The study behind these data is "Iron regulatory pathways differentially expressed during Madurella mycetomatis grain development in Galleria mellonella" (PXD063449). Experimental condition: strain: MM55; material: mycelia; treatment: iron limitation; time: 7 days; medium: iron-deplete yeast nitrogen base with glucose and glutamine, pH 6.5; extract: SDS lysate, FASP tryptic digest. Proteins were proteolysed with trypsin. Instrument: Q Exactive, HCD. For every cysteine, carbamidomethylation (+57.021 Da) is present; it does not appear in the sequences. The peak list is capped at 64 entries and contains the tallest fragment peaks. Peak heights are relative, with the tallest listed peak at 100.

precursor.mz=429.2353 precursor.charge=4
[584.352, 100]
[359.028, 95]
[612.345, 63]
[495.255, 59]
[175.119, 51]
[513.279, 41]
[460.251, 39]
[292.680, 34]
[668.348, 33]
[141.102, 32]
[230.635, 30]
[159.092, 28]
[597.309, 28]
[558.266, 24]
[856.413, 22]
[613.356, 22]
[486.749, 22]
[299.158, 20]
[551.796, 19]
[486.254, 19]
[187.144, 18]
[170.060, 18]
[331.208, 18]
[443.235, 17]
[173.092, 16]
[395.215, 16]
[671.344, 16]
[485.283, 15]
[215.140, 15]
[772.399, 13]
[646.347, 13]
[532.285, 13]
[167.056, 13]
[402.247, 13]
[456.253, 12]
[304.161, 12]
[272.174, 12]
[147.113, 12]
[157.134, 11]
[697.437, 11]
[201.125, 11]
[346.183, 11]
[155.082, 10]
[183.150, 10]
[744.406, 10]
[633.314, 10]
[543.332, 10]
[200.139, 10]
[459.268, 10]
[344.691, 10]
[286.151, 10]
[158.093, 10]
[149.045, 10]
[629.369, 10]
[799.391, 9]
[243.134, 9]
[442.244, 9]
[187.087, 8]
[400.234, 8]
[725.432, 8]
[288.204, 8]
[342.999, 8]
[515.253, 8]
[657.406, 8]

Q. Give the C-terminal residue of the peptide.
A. R = arginine.

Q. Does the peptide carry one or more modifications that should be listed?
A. No, none to report.

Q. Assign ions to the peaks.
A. 157.134 = a2, 158.093 = y1-NH3, 175.119 = y1, 230.635 = y3++, 286.151 = y2-H2O, 304.161 = y2, 344.691 = y5++, 395.215 = y6++, 442.244 = internal-IRDG, 443.235 = y3-NH3, 456.253 = b4, 485.283 = a5, 486.254 = y8-H2O++, 495.255 = y8++, 513.279 = b5, 551.796 = y9++, 558.266 = y4-NH3, 584.352 = a6, 612.345 = b6, 671.344 = y5-NH3, 697.437 = a7, 725.432 = b7, 772.399 = y6-NH3

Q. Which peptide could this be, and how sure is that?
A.
1. AIRDGVIEATLDRER, 99%

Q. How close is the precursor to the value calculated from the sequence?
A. Compared with the calculated m/z (429.2365), the error amounts to -2.8 ppm.

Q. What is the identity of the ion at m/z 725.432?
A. Assignment for m/z 725.432: b7, i.e. the first 7 residues (AIRDGVI), charge 1+.

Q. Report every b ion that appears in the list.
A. b4, b5, b6 and b7.

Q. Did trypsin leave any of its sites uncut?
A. n = 2; after R3 and R13.